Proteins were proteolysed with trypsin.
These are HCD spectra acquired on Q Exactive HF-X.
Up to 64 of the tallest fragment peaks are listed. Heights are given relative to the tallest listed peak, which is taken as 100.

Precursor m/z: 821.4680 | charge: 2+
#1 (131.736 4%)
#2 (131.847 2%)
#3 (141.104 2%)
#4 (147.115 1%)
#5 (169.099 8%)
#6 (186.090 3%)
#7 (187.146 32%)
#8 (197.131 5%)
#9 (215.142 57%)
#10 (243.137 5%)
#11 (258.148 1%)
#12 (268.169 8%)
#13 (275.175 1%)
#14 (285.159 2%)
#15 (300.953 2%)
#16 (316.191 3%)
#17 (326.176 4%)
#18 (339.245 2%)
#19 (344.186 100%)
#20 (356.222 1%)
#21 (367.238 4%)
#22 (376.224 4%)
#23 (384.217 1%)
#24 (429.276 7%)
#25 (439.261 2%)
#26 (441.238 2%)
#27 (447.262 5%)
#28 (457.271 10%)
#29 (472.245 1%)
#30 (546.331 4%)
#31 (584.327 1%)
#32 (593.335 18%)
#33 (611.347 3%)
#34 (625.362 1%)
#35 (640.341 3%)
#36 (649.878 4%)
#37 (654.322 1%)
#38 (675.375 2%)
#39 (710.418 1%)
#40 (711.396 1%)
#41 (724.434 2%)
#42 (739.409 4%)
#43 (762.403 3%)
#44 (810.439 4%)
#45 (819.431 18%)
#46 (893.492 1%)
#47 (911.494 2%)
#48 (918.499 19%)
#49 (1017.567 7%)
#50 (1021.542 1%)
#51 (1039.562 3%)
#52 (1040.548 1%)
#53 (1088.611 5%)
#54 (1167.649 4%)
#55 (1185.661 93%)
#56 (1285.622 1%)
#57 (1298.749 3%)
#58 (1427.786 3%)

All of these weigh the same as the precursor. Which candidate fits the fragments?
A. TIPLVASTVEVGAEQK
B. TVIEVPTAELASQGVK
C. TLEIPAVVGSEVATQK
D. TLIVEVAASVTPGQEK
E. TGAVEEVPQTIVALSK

Result: C, TLEIPAVVGSEVATQK. Match counts for b and y ions: 5 for A, 1 for B, 21 for C, 3 for D and 1 for E.

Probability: 0.99
Annotated peaks:
141.10 → internal-PA-CO
147.12 → y1+
169.10 → internal-PA
187.15 → a2+
197.13 → b2-H2O+
215.14 → b2+
243.14 → internal-LE
258.15 → y2-NH3+
268.17 → internal-PAV
275.18 → y2+
316.19 → a3+
326.18 → b3-H2O+
344.19 → b3+
356.22 → internal-LEI
367.24 → internal-PAVV
376.22 → y3+
429.28 → a4+
439.26 → b4-H2O+
447.26 → y4+
457.27 → b4+
546.33 → y5+
584.33 → y12-H2O++
593.34 → y12++
625.36 → b6+
649.88 → y13++
675.38 → y6+
724.43 → b7+
762.40 → y7+
819.43 → y8+
918.50 → y9+
1017.57 → y10+
1088.61 → y11+
1167.65 → y12-H2O+
1185.66 → y12+
1298.75 → y13+
1427.79 → y14+